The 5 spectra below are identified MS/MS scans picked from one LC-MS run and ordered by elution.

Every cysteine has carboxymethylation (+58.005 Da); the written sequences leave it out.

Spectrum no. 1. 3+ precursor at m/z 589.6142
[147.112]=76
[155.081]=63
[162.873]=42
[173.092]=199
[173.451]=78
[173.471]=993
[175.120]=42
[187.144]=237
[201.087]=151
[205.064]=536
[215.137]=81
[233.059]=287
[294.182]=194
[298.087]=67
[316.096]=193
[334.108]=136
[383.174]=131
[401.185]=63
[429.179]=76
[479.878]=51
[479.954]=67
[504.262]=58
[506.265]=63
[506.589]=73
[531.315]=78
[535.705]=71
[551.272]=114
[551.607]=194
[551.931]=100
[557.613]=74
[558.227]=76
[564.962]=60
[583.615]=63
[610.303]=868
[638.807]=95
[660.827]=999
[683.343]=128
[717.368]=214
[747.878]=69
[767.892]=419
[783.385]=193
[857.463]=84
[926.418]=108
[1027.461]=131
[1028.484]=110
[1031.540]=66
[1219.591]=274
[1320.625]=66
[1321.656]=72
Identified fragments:
- y1 +K, 147.11
- y2 +F, 294.18
- y8^2+, 504.26
- y10 +PD, 1219.59
- y10^2+, 610.30
- y11^2+ +T, 660.83
- y12^2+ +I, 717.37
- y13^2+ +T, 767.89
- b2 +CA, 233.06
- b3 +T, 334.11
- b3-H2O, 316.10
- b4-H2O, 429.18
- a2, 205.06
- prec-H2O^3+, 583.62
- internal AT-H2O, 155.08
- internal AT, 173.09
- internal TI-CO, 187.14
- internal EA, 201.09
- internal TI, 215.14
Ranked matches:
#1 CATITPDEARVEEFK: 0.99

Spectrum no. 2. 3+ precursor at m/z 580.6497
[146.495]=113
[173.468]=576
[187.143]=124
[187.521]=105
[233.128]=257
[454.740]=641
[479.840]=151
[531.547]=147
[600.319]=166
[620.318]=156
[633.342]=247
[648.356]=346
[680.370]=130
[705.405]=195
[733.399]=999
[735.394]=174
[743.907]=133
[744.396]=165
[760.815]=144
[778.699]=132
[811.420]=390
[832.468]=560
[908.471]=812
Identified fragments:
- y6, 648.36
- y7 +Y, 811.42
- y8 +P, 908.47
- y8^2+, 454.74
- b7, 620.32
- b8 +L, 733.40
- b9 +V, 832.47
- a8, 705.41
Ranked matches:
#1 GGGTHPLLVPYDTLTAK: 0.90

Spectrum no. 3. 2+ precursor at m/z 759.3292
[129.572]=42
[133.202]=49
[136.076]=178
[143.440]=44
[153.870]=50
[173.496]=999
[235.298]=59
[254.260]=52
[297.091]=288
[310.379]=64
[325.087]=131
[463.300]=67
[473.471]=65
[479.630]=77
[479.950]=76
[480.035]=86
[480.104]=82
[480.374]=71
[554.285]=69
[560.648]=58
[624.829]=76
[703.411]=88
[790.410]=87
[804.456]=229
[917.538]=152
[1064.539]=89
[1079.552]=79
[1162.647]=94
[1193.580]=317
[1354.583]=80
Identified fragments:
- y6, 703.41
- y7 +T, 804.46
- y8 +L, 917.54
- y10 +DC, 1193.58
- y11 +C, 1354.58
- b2 +YC, 325.09
- a2, 297.09
- Y immonium, 136.08
Ranked matches:
#1 YCDCLTESNLIK: 0.90

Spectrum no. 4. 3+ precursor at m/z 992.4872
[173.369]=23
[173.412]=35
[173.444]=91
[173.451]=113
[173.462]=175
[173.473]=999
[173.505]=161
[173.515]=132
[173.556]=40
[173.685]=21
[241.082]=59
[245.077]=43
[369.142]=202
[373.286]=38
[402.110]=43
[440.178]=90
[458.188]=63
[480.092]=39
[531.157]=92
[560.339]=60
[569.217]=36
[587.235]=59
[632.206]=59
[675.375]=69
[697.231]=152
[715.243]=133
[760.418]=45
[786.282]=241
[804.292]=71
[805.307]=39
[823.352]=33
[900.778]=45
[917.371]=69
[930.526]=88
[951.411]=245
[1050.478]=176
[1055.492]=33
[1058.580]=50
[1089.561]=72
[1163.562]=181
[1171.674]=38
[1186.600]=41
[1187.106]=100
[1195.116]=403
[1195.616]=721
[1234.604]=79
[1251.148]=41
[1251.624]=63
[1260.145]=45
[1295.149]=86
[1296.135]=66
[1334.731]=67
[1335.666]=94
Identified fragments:
- y3 +LLK, 373.29
- y7, 760.42
- y9 +GL, 930.53
- y10 +Q, 1058.58
- y11 +L, 1171.67
- y12 +Y, 1334.73
- y23^2+, 1195.12
- y25^2+ +AE, 1295.15
- b4, 458.19
- b5 +E, 587.24
- y23-NH3^2+, 1186.60
- y24-NH3^2+, 1251.15
- b2-H2O, 241.08
- b3-H2O, 369.14
- b4-H2O, 440.18
- b5-H2O, 569.22
- y23-NH3^2+ isotope, 1187.11
- y23^2+ isotope, 1195.62
Ranked matches:
#1 EEQAEPDGTEVADKAAYLQGLNSADLLK: 0.90

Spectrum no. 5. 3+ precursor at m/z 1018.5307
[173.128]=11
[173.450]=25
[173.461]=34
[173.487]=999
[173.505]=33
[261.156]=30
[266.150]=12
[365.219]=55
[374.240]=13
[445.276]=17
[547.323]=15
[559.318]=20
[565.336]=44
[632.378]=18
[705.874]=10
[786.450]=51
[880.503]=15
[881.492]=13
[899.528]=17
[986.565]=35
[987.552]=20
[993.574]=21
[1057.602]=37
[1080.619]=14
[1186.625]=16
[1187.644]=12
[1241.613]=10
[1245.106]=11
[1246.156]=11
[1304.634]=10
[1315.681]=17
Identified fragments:
- y2 +NK, 261.16
- y3 +I, 374.24
- y4 +A, 445.28
- y5 +N, 559.32
- y7 +NL, 786.45
- y8 +I, 899.53
- y9 +S, 986.57
- y10 +A, 1057.60
- y11 +E, 1186.63
- y12 +E, 1315.68
- b6, 565.34
- b11, 1080.62
- b6-H2O, 547.32
- a2, 173.13
- internal PPA, 266.15
- internal VPPA, 365.22
Ranked matches:
#1 TVPPAVPGITFLSGGQSEEEASINLNAINK: 0.90

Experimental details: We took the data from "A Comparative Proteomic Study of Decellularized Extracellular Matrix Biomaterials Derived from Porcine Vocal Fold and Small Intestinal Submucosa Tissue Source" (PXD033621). This one is from Sus scrofa. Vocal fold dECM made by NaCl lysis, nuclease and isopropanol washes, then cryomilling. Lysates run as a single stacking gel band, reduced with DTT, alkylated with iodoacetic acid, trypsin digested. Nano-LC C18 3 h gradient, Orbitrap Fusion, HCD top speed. Experimental condition: material: vocal fold; treatment: native (not decellularized). The peptides result from digestion with trypsin. The measurements were made on Orbitrap Fusion.